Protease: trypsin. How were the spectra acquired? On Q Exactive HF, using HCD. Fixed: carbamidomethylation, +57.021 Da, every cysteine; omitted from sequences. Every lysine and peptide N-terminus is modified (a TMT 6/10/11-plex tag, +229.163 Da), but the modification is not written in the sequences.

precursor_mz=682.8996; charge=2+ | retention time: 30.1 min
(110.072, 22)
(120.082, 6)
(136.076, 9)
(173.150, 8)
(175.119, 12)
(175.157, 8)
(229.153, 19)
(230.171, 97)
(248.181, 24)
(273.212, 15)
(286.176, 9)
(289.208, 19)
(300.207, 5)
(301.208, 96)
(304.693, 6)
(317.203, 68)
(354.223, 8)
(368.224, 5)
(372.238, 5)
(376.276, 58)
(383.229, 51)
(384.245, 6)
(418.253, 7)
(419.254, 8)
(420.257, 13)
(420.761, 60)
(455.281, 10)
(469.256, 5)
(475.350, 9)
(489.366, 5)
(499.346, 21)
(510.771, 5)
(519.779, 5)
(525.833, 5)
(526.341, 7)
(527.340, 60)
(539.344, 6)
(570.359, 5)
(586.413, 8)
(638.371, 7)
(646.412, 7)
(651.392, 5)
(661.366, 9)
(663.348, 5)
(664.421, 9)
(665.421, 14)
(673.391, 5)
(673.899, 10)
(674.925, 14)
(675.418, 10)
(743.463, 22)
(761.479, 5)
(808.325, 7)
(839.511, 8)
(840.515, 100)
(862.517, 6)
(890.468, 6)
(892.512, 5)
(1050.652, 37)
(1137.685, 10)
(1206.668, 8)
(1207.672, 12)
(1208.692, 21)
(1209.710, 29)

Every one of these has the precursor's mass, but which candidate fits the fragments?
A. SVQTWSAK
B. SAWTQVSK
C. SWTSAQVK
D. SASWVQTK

Answer: C, SWTSAQVK.

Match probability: 0.99
Marked peaks:
- 376.276: y1
- 475.350: y2
- 761.479: y5
- 862.517: y6
- 317.203: b1
- 890.468: b6
- 743.463: y5-H2O
- 372.238: y5-H2O++
- 289.208: a1
- 673.899: prec-H2O++
- 230.171: intact tag